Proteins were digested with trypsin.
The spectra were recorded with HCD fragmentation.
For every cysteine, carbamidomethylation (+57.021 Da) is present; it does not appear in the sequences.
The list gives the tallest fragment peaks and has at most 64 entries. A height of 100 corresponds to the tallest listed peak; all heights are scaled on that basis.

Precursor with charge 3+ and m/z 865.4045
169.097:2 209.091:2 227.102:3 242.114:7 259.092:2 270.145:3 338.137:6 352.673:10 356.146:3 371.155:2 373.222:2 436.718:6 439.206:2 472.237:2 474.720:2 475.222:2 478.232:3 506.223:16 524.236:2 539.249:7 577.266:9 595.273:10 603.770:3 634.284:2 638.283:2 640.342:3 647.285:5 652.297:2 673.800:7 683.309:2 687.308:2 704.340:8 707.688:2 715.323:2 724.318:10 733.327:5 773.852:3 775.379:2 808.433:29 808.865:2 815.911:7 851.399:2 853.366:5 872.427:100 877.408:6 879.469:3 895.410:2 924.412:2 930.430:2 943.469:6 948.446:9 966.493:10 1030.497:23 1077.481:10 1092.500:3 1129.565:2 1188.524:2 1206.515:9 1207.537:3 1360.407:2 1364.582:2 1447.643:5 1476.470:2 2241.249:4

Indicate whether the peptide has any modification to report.
Yes, specifically oxidation on M22.

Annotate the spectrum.
373.222 [y3 +PTR], 704.340 [y6 +PM(ox)S], 352.673 [y6^2], 775.379 [y7 +A], 872.427 [y8 +P], 436.718 [y8^2], 943.469 [y9 +A], 472.237 [y9^2], 1030.497 [y10 +S], 1129.565 [y11 +V], 227.102 [b2 +EP], 356.146 [b3 +E], 524.236 [b5 +PA], 595.273 [b6 +A], 652.297 [b7 +G], 877.408 [b9 +PQ], 948.446 [b10 +A], 1077.481 [b11 +E], 1206.515 [b12 +E], 1364.582 [b14 +SA], 640.342 [y6-CH4SO], 687.308 [y6-NH3], 808.433 [y8-CH4SO], 879.469 [y9-CH4SO], 209.091 [b2-H2O], 338.137 [b3-H2O], 506.223 [b5-H2O], 577.266 [b6-H2O], 634.284 [b7-H2O], 930.430 [b10-H2O], 1188.524 [b12-H2O], 1447.643 [b15-H2O], 169.097 [int. PA], 259.092 [int. EE]

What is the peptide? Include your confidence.
1. EPEPAAGPQAEESATVSAPAPM(ox)SPTR, secure

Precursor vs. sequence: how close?
By calculation the m/z is 865.4061, which means an error of -1.9 ppm.